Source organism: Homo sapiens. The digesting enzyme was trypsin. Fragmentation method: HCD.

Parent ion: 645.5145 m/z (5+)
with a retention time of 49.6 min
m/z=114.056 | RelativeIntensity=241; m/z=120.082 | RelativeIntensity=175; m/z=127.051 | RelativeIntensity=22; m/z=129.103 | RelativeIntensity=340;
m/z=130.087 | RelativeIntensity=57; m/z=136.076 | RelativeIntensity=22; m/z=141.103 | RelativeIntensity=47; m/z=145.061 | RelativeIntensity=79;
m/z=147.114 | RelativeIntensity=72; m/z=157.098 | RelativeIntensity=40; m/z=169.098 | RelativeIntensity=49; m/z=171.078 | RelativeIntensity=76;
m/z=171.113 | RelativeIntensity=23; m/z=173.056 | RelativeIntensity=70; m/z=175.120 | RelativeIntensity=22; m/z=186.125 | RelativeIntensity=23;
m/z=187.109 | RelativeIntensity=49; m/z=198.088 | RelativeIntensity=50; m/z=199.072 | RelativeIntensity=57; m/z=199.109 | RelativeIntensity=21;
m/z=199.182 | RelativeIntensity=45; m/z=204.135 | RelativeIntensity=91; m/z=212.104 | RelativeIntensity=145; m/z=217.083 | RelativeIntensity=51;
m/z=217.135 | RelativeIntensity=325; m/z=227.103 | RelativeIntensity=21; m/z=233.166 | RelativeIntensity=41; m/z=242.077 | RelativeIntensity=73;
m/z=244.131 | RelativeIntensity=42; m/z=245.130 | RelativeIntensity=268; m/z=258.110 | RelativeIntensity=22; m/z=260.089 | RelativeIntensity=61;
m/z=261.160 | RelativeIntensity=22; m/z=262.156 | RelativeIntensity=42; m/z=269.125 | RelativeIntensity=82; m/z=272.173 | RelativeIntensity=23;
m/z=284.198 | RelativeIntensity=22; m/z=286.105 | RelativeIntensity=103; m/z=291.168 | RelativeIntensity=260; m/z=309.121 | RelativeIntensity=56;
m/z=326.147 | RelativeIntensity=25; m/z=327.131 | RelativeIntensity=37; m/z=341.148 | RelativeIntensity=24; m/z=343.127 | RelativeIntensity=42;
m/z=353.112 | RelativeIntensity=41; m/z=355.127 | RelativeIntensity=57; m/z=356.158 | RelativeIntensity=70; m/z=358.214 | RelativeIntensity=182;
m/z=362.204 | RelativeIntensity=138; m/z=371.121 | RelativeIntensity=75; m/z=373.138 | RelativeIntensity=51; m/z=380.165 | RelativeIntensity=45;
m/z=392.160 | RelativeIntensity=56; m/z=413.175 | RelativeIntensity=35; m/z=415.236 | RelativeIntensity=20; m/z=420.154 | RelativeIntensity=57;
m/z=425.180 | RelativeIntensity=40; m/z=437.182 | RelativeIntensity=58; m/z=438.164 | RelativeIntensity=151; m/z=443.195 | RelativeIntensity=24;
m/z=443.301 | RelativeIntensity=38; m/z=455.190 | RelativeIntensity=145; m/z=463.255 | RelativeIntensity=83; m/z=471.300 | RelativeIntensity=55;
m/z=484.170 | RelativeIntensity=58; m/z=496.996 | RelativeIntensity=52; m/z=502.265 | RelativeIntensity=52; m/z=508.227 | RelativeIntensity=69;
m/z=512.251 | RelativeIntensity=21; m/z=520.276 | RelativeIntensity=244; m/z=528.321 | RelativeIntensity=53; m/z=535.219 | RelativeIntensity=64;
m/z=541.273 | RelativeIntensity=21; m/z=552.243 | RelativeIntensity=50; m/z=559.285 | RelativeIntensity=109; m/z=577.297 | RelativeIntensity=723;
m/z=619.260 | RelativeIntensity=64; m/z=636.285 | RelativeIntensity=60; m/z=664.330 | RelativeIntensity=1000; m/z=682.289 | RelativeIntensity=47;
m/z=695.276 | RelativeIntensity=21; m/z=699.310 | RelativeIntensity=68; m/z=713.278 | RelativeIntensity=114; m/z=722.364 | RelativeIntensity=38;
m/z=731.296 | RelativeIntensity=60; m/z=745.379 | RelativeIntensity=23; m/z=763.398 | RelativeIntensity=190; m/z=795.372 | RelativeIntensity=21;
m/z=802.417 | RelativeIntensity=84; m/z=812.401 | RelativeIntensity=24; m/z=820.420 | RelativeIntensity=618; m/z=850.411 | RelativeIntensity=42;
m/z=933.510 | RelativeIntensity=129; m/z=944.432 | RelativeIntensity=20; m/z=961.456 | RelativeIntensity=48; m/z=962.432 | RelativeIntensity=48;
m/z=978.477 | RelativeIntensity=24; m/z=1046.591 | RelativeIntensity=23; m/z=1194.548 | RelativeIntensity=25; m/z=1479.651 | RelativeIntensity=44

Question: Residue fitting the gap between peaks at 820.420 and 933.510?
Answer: Peak-to-peak difference 113.090; matches leucine or isoleucine (L/I), residue mass 113.084.

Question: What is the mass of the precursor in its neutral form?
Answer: Multiplying (m/z − 1.00728) by 5 gives a neutral mass of 3222.536 Da.

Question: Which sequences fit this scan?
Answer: (ac)-AGDSEQTLQNHQQPNGGEPFLIGVSGGTASGK
Est. probability: 99%
Competing matches: none

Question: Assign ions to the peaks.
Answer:
ion	m/z
b1	114.056
immonium F	120.082
int SG-H2O	127.051
y1-H2O	129.103
y1-NH3	130.087
int SG	145.061
y1	147.114
int GV	157.098
b2	171.078
int IG	171.113
int GD	173.056
y2-H2O	186.125
y2-NH3	187.109
int SE-H2O	199.072
int EP-CO	199.109
y2	204.135
int PN	212.104
int SE	217.083
int PF-CO	217.135
int EP	227.103
int FL-CO	233.166
int GDS-H2O	242.077
int GVS	244.131
int PF	245.130
a3	258.110
int GDS	260.089
int FL	261.160
int PNG	269.125
int LIG	284.198
b3	286.105
y3	291.168
int PNGG	326.147
int GGEP	341.148
b4-H2O	355.127
int PFL	358.214
y4	362.204
b4	373.138
int PNGGE	455.190
y5	463.255
int PFLI	471.300
b5-H2O	484.170
y6-H2O	502.265
int QNHQ	508.227
y6	520.276
int PFLIG	528.321
int PNGGEP	552.243
y7-H2O	559.285
y7	577.297
y8	664.330
b7-H2O	713.278
y9	763.398
y10-H2O	802.417
y10	820.420
y11	933.510
y12	1046.591
b13	1479.651

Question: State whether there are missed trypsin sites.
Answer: Count: 0.

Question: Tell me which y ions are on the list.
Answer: y1, y2, y3, y4, y5, y6, y7, y8, y9, y10, y11 and y12.

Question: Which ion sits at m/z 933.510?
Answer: Identity of m/z 933.510: y11 - the last 11 residues (IGVSGGTASGK), charge 1+.